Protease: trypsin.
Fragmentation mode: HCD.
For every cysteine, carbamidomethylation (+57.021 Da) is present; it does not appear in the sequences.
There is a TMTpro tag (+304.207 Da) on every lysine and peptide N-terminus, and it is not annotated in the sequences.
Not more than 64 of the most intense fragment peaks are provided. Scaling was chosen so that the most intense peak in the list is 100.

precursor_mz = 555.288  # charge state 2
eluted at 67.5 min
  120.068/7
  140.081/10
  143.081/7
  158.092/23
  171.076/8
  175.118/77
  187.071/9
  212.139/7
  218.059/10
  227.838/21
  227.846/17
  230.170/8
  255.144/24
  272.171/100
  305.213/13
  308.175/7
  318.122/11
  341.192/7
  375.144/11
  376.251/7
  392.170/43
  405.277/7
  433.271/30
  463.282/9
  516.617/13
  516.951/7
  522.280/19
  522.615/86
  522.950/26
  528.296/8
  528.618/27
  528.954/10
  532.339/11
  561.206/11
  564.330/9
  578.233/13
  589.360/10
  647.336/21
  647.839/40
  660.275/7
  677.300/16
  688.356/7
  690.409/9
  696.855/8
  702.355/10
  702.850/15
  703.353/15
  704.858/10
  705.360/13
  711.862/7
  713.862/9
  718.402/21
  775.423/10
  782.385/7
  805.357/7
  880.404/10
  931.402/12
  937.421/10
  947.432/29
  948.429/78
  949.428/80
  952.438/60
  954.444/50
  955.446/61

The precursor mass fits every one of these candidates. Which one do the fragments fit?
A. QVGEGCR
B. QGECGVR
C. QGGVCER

A, peptide QVGEGCR. b and y ions with a match: 9 for A, 3 for B and 3 for C.

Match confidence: firm
Explained peaks: y1 at 175.118, y3 at 392.170, y5 at 578.233, y6 at 677.300, b1 at 433.271, b2 at 532.339, b3 at 589.360, b4 at 718.402, b5 at 775.423, y1-17 at 158.092, y2-17 at 318.122, y3-17 at 375.144, y5-17 at 561.206, y6-17 at 660.275, a1 at 405.277, a4 at 690.409, cleaved tag at 305.213